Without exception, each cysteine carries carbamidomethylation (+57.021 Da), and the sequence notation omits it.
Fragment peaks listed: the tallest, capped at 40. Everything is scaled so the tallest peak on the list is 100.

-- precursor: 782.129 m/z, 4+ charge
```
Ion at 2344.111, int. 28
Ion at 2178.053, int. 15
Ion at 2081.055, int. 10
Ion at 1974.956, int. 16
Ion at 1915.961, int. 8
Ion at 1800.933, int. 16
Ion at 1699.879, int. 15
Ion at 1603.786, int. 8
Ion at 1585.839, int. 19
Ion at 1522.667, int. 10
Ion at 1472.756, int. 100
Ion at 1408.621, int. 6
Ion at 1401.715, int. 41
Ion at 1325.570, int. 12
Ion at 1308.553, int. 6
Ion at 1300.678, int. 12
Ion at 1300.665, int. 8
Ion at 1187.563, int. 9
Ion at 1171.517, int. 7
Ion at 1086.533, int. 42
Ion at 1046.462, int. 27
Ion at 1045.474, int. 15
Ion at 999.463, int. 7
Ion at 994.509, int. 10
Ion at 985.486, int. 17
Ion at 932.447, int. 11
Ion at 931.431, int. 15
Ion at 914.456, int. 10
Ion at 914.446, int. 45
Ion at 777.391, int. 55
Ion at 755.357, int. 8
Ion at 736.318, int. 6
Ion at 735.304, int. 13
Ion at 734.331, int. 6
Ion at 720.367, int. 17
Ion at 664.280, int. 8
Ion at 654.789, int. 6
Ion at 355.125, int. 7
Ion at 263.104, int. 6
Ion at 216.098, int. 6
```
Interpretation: QENATHAPVDFDTNIATTITAHGPGYIDR
Probability: 0.90
PTMs: none | Molecular formula: C135H205N39O47 | Calculated monoisotopic mass: 3124.4850 Da | Intensity explained: 77% | Protein match: Formate acetyltransferase (pflB, A0A7H8UCN3) | Organism: Enterobacter cloacae | Precursor neutral mass: 3124.487 Da
Peak annotations:
```
Ion at 2344.111, int. 28 n/a
Ion at 2178.053, int. 15 y20
Ion at 2081.055, int. 10 n/a
Ion at 1974.956, int. 16 n/a
Ion at 1915.961, int. 8 y18
Ion at 1800.933, int. 16 y17
Ion at 1699.879, int. 15 y16
Ion at 1603.786, int. 8 n/a
Ion at 1585.839, int. 19 y15
Ion at 1522.667, int. 10 b14-H2O
Ion at 1472.756, int. 100 y14
Ion at 1408.621, int. 6 b13-H2O
Ion at 1401.715, int. 41 y13
Ion at 1325.570, int. 12 b12
Ion at 1308.553, int. 6 b12-NH3
Ion at 1300.678, int. 12 n/a
Ion at 1300.665, int. 8 y12
Ion at 1187.563, int. 9 n/a
Ion at 1171.517, int. 7 n/a
Ion at 1086.533, int. 42 y10
Ion at 1046.462, int. 27 b10-NH3
Ion at 1045.474, int. 15 b10-H2O
Ion at 999.463, int. 7 n/a
Ion at 994.509, int. 10 n/a
Ion at 985.486, int. 17 y9
Ion at 932.447, int. 11 n/a
Ion at 931.431, int. 15 b9-NH3
Ion at 914.456, int. 10 n/a
Ion at 914.446, int. 45 y8
Ion at 777.391, int. 55 y7
Ion at 755.357, int. 8 n/a
Ion at 736.318, int. 6 n/a
Ion at 735.304, int. 13 b7-NH3
Ion at 734.331, int. 6 b7-H2O
Ion at 720.367, int. 17 y6
Ion at 664.280, int. 8 n/a
Ion at 654.789, int. 6 n/a
Ion at 355.125, int. 7 b3-NH3
Ion at 263.104, int. 6 internal-DF
Ion at 216.098, int. 6 internal-TN
```

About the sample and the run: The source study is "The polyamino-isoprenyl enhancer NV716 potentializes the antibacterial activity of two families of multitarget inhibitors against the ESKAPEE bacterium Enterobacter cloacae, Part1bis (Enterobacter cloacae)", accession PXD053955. Taxonomy: Enterobacter cloacae. The sample: strain: ATCC 23355; material: cell lysate; extract: streptavidin enrichment of click-labelled proteins. Cleavage enzyme: trypsin. The mass spectrometer was Q Exactive Plus. The software merged each recognised isotope cluster into one peak at charge 1.